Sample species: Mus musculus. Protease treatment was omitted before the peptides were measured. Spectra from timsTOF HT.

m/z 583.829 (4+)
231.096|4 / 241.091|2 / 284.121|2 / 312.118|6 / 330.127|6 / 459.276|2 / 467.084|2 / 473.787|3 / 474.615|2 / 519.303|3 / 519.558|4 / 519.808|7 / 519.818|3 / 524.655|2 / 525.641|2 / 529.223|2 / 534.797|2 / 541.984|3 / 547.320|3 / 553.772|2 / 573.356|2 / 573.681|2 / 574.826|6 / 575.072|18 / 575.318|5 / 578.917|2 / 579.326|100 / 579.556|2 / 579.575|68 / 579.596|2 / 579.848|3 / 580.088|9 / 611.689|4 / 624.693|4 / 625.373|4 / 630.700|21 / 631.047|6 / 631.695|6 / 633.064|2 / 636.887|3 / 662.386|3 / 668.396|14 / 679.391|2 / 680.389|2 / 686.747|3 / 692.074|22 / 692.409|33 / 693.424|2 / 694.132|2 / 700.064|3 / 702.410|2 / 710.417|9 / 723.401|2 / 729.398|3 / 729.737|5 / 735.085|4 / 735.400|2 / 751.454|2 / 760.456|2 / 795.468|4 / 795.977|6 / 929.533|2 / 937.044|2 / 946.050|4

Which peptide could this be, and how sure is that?
1. EEALGDKAVFAGRKFRNPKAK [secure, 99%]

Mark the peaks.
636.887 y11^2+, 710.417 y12^2+, 795.468 y14^2+, 573.356 y15^3+, 611.689 y16^3+, 630.700 y17^3+, 668.396 y18^3+, 692.074 y19^3+, 519.303 y19^4+, 735.085 y20^3+, 330.127 b3, 729.398 b20^3+, 751.454 y13-NH3^2+, 937.044 y17-NH3^2+, 312.118 b3-H2O, 231.096 a2, 579.326 parent-H2O^4+, 579.575 parent-NH3^4+, 519.558 y19^4+ M+1, 519.808 y19^4+ M+2, 692.409 y19^3+ M+1, 729.737 b20^3+ M+1, 795.977 y14^2+ M+1